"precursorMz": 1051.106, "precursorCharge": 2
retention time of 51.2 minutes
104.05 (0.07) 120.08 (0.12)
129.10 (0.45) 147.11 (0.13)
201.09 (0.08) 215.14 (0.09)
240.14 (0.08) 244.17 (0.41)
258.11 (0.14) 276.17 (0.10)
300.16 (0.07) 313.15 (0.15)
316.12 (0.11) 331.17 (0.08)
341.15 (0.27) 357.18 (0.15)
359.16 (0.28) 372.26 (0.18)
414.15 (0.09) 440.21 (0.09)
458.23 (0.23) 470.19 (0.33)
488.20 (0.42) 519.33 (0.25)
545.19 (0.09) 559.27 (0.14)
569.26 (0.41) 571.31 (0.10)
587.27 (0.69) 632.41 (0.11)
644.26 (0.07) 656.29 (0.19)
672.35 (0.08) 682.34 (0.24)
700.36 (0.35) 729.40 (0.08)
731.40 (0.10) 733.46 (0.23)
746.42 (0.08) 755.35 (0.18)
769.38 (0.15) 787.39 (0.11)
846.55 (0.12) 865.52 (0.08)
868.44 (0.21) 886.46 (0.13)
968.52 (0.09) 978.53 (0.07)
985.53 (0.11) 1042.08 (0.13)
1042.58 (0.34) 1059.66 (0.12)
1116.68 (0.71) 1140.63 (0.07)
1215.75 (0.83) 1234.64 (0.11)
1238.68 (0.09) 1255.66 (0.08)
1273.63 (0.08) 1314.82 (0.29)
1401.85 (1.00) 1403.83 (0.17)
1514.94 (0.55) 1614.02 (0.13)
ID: ETGAEVISVVGNVITIFKPK (0.99)
Theoretical neutral mass: 2100.1831 Da
Matched intensity: 78%
Cleavages seen: 15 of 19
Protein: CRM domain-containing protein (MMP0155, Q6M0W3)
Location: 76-95
Precursor neutral mass: 2100.197 Da
Residues the ladder does not order: E1-A4, N12-V13
Fragment matches: 120.08 is imm F; 129.10 is y1-H2O+; 147.11 is y1+; 201.09 is int AE; 215.14 is int IT; 244.17 is y2+; 258.11 is int GAE; 276.17 is int FK; 300.16 is int AEV; 341.15 is b4-H2O+; 357.18 is int GAEV; 359.16 is b4+; 372.26 is y3+; 470.19 is b5-H2O+; 488.20 is b5+; 519.33 is y4+; 559.27 is a6+; 569.26 is b6-H2O+; 587.27 is b6+; 632.41 is y5+; 682.34 is b7-H2O+; 700.36 is b7+; 733.46 is y6+; 769.38 is b8-H2O+; 787.39 is b8+; 846.55 is y7+; 868.44 is b9-H2O+; 886.46 is b9+; 985.53 is b10+; 1042.58 is precursor-NH3++; 1059.66 is y9+; 1116.68 is y10+; 1215.75 is y11+; 1255.66 is b13+; 1314.82 is y12+; 1401.85 is y13+; 1514.94 is y14+

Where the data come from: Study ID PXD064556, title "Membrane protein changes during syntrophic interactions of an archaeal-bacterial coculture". Organisms in this study: Nitratidesulfovibrio vulgaris str. Hildenborough and Methanococcus maripaludis S2. Sample details: treatment: monoculture; material: whole cells; medium: CCMA medium, anaerobic, 37 °C; time: stationary phase. Proteolysis: trypsin. How were the spectra acquired? On Orbitrap Exploris 480, using HCD.